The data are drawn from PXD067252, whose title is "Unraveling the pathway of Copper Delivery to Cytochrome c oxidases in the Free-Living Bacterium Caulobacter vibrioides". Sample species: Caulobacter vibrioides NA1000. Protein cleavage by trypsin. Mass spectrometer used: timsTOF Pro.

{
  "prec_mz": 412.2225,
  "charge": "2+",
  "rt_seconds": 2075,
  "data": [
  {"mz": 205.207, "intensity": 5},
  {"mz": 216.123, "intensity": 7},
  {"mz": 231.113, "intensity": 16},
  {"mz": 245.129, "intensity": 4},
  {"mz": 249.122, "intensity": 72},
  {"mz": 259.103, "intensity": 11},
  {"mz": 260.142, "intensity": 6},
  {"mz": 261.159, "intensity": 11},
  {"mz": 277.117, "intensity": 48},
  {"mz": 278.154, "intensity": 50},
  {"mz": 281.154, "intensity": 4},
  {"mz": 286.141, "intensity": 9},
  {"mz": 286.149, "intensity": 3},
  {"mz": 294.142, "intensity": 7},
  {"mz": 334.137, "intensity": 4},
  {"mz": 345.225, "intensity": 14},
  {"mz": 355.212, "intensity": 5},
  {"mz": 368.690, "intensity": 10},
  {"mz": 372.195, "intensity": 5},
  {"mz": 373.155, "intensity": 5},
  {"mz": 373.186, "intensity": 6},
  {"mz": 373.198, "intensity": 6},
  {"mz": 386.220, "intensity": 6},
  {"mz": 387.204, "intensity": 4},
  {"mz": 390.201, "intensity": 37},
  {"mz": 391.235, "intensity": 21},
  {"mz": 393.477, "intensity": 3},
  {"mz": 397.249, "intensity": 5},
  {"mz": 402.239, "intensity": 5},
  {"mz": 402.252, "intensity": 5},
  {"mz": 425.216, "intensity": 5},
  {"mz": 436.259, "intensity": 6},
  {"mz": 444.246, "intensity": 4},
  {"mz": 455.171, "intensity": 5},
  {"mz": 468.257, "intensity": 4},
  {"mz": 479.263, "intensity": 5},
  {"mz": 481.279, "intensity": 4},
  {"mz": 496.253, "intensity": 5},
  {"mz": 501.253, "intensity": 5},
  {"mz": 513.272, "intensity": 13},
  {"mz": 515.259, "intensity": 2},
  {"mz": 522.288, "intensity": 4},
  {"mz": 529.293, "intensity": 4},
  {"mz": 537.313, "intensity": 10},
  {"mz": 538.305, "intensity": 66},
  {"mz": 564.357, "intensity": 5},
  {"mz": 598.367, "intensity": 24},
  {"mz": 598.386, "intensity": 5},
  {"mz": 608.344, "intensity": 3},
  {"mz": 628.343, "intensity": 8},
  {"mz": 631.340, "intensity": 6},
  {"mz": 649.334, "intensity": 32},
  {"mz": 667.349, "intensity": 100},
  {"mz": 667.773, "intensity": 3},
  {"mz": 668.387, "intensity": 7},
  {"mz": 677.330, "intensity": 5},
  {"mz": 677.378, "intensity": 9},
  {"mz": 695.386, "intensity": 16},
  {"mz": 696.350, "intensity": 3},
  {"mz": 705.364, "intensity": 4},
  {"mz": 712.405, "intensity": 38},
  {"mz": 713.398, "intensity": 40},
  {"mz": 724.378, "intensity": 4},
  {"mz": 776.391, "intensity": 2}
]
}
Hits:
1. GVEFLMK, probability 99%
PTMs: none
Chemical formula: C38H62N8O10S
Error: -0.6 ppm
Bond coverage: 5 of 6
From protein: Dihydrolipoyl dehydrogenase (CCNA_00346, A0A0H3C3C8)
Taxon: Caulobacter vibrioides
Order not shown by the fragments: G1-V2
Marked peaks: y2+ = 278.154; y3+ = 391.235; y4+ = 538.305; y5+ = 667.349; b3+ = 286.141; b6+ = 677.330; y2-H2O+ = 260.142; y5-H2O+ = 649.334; EFL internal = 390.201